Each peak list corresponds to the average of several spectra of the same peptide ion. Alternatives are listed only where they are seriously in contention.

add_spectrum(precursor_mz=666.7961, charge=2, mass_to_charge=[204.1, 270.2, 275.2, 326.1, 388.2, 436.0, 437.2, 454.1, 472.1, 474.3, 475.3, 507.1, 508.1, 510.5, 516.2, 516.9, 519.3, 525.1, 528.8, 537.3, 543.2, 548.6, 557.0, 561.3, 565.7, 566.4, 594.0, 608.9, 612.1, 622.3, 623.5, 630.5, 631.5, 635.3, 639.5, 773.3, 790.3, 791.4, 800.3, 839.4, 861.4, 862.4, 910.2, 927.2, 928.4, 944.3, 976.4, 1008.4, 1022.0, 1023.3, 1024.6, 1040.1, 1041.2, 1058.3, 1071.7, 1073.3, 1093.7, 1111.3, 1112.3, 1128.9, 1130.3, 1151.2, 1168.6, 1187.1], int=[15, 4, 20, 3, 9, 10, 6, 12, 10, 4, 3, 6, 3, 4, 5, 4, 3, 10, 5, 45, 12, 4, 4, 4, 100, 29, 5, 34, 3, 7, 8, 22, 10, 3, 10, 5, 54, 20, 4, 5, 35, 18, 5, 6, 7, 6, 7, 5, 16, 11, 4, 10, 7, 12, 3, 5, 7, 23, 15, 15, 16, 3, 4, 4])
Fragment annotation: 204.1 (y2+), 275.2 (y3+), 388.2 (y4+), 454.1 (b5-H2O+), 472.1 (b5+), 516.2 (y5+), 525.1 (b6-H2O+), 537.3 (y10++), 543.2 (b6+), 565.7 (y11++), 623.5 (y12++), 630.5 (y6+), 631.5 (y6+ 13C), 773.3 (y7-NH3+), 790.3 (y7+), 791.4 (y7+ 13C), 800.3 (b8-NH3+), 861.4 (y8+), 862.4 (y8+ 13C), 927.2 (b9-H2O+), 928.4 (b9-NH3+), 976.4 (y9+), 1058.3 (b10+), 1111.3 (b11-H2O+), 1112.3 (b11-H2O+ 13C), 1130.3 (y11+)
Best candidate: SDGPDAC(+57.02)NQLAGK
Posterior probability: 99%
PTMs: carbamidomethylation on C7
Calculated monoisotopic mass: 1331.5776 Da
Share of listed intensity explained: 65%
Order not fixed by the main ion series: G12-K13

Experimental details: The sample comes from Schizosaccharomyces pombe. The peptide ions were fragmented by CID. Fragment masses are of low resolution, good to about 0.5 m/z.